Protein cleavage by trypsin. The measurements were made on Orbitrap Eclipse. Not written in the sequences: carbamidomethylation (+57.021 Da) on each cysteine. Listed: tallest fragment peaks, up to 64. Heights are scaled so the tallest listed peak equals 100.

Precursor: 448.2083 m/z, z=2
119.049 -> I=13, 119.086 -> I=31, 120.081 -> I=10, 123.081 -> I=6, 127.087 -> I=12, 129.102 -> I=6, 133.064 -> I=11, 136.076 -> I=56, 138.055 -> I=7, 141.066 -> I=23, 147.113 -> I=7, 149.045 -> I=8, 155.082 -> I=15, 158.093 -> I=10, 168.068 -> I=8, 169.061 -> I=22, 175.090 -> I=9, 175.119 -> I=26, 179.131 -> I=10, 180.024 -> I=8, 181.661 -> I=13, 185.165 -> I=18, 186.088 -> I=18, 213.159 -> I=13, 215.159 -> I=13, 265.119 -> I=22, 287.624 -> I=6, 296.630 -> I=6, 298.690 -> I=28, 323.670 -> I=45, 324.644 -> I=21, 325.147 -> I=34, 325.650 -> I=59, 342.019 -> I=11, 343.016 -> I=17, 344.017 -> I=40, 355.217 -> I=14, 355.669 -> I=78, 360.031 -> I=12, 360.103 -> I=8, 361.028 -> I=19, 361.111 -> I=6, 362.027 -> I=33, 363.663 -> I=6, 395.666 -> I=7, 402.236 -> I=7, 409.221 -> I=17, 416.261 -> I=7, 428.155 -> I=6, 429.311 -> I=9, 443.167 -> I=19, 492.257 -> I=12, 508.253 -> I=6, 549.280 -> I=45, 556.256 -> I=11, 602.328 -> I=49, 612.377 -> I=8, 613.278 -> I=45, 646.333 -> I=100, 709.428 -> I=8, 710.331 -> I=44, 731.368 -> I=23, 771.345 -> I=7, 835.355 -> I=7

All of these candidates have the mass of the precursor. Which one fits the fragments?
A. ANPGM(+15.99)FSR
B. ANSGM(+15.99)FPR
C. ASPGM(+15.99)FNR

(A)
Match counts for b and y ions: 7 for A, 4 for B and 1 for C.

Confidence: 0.99
Fragment matches: 175.119 [y(1)+ +R] | 409.221 [y(3)+ +FS] | 556.256 [y(4)+ +M(+15.99)] | 613.278 [y(5)+ +G] | 710.331 [y(6)+ +P] | 355.669 [y(6)++] | 186.088 [b(2)+ +AN] | 492.257 [y(4)-CH4SO+] | 549.280 [y(5)-CH4SO+] | 646.333 [y(6)-CH4SO+] | 323.670 [y(6)-CH4SO++] | 169.061 [b(2)-NH3+] | 158.093 [a(2)+] | 120.081 [imm(F)]